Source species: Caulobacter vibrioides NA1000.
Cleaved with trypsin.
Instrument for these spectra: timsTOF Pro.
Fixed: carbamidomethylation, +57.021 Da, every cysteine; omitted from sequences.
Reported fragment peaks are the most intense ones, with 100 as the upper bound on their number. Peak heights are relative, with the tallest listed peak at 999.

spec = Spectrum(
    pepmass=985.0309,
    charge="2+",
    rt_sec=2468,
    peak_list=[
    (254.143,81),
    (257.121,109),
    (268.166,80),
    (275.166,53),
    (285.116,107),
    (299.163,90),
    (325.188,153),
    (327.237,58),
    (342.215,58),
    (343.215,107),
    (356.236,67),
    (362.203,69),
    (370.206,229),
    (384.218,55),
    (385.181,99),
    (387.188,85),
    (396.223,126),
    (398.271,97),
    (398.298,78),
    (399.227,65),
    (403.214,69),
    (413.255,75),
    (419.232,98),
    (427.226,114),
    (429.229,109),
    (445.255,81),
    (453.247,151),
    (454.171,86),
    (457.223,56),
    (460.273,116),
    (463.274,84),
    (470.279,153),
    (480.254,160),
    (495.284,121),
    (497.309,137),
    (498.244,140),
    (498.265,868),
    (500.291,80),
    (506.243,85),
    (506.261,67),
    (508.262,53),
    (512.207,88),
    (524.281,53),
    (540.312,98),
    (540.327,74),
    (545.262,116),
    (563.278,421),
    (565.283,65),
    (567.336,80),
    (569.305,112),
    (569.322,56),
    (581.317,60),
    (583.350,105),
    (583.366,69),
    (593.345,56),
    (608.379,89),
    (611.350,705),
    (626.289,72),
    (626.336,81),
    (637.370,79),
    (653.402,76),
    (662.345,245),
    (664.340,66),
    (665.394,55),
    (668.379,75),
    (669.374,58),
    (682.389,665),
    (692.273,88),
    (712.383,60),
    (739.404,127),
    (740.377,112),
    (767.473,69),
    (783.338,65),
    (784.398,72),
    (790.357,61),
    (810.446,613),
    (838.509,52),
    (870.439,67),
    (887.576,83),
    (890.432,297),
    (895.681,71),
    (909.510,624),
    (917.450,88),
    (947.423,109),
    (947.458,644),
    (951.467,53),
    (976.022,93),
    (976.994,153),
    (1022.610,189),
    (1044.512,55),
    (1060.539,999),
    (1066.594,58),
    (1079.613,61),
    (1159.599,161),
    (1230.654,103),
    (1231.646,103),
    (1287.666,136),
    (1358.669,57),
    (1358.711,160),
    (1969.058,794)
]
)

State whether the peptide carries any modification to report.
No modifications to list.

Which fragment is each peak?
275.166 y3 +AGK | 362.203 y4 +S | 419.232 y5 +G | 506.261 y6 +S | 563.278 y7 +G | 662.345 y8 +V | 890.432 y10 +NN | 947.458 y11 +G | 1060.539 y12 +I | 1159.599 y13 +V | 1230.654 y14 +A | 1287.666 y15 +G | 1358.711 y16 +A | 257.121 b4 | 370.206 b5 +L | 427.226 b6 +G | 498.265 b7 +A | 611.350 b8 +I | 682.389 b9 +A | 739.404 b10 +G | 810.446 b11 +A | 909.510 b12 +V | 1022.610 b13 +I | 1079.613 b14 +G | 545.262 y7-H2O | 480.254 b7-H2O | 593.345 b8-H2O | 342.215 a5 | 976.022 precursor-H2O^2+ | 385.181 GNNV internal | 1231.646 y14 M+1

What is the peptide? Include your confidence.
GGAALGAIAGAVIGNNVGSGSAGK [0.99]

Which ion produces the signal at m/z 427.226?
At m/z 427.226: b6, corresponding to the first 6 residues (GGAALG), charge 1+.

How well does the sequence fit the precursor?
Calculated m/z 985.0267 implies an error of +4.3 ppm.

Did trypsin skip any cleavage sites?
It has none.